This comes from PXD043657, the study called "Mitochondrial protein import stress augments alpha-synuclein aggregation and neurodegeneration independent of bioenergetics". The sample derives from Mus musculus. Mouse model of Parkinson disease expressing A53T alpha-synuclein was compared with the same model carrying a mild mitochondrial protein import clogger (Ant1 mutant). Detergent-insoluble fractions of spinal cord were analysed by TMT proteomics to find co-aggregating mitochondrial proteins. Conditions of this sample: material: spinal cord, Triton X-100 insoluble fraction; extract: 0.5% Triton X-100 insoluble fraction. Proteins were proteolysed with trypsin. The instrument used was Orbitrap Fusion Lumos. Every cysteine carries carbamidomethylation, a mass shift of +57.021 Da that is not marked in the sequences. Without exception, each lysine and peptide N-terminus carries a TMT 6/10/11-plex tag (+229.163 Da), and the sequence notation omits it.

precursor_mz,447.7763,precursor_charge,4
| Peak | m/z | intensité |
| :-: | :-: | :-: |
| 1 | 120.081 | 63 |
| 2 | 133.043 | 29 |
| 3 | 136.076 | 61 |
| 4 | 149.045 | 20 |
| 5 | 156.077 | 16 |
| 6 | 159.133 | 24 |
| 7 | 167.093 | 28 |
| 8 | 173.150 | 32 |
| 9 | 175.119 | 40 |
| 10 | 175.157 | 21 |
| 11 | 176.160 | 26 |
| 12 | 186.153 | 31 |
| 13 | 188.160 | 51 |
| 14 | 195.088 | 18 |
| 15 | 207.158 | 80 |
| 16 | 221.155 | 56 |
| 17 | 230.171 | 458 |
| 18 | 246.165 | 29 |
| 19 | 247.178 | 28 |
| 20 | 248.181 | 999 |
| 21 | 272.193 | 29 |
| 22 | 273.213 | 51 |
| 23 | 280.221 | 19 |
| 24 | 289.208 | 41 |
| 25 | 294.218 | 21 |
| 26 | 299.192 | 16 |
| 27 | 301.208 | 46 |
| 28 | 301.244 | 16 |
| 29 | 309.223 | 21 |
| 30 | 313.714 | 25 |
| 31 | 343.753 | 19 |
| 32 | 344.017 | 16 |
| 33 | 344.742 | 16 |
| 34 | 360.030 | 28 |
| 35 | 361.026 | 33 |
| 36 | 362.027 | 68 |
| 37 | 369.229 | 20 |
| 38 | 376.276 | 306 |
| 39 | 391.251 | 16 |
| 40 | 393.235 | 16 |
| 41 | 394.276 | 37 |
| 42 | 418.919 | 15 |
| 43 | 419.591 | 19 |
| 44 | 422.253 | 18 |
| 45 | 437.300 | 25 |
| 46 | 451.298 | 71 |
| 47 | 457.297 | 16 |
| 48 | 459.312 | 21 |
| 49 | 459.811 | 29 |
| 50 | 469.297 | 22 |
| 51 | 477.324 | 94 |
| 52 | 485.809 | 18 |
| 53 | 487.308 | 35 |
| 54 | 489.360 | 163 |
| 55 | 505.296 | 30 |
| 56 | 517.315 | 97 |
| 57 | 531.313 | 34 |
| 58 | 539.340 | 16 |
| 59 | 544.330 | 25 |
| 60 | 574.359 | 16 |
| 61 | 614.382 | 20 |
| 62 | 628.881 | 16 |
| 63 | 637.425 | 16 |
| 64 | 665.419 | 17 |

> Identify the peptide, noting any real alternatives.
KVTNCLHTK
Match probability: 0.99
Next best: none

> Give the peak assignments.
mz,ion
133.04,imm(C(cam))
230.17,whole tag
294.22,b(1)++
343.75,b(2)++
376.28,y(1)+
394.28,b(3)++
451.30,b(4)++
459.31,y(2)-H2O+
477.32,y(2)+
531.31,b(5)++
614.38,y(3)+

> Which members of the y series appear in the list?
y1, y2 and y3.

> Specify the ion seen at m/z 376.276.
mz=376.276; ion=y(1)+; description=the last residue (K), charge 1+

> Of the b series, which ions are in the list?
b1, b2, b3, b4 and b5.